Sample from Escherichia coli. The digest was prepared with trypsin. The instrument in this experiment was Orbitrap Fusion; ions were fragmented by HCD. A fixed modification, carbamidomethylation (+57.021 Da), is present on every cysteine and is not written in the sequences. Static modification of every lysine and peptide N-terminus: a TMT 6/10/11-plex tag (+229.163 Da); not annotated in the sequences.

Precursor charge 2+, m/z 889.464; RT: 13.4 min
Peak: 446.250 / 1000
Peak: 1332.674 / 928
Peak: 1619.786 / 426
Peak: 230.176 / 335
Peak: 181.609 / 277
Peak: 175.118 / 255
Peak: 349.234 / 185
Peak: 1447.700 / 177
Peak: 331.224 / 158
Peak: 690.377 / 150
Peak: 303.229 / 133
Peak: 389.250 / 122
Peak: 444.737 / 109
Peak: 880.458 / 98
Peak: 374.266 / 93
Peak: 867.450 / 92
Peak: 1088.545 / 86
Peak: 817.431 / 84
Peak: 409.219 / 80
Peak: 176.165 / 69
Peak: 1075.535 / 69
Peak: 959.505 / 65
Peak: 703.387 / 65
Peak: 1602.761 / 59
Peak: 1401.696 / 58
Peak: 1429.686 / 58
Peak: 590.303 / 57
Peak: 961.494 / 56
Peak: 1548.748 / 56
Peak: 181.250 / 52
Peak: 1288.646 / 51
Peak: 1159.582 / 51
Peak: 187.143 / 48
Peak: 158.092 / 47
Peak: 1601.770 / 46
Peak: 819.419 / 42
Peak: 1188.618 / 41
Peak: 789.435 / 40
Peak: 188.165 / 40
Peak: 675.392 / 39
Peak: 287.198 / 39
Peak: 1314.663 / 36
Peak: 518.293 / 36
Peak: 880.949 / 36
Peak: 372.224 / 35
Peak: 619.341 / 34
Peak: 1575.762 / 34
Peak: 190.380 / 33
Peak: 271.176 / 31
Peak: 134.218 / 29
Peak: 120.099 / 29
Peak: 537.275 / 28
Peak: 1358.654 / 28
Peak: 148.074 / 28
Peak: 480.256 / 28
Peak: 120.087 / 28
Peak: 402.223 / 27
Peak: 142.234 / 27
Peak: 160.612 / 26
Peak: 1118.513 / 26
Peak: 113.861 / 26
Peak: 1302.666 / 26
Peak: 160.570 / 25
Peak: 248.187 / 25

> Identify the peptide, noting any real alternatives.
TN[Deamidated]GSLNAAEATETLR, almost certain, 99%

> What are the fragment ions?
mz,ion
175.118,y1
389.250,y3
518.293,y4
619.341,y5
690.377,y6
819.419,y7
961.494,y9
1075.535,y10
1188.618,y11
1332.674,y13
1447.700,y14
331.224,b1
446.250,b2
590.303,b4
703.387,b5
817.431,b6
959.505,b8
1088.545,b9
1159.582,b10
158.092,y1-NH3
271.176,y2-NH3
372.224,y3-NH3
1314.663,y13-H2O
1429.686,y14-H2O
303.229,a1
675.392,a5
789.435,a6
880.458,parent-H2O²⁺
880.949,parent-NH3²⁺

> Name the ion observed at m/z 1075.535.
The ion y10 gives the peak at m/z 1075.535; it corresponds to the last 10 residues (NAAEATETLR), charge 1+.

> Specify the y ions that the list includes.
y1, y3, y4, y5, y6, y7, y9, y10, y11, y13 and y14.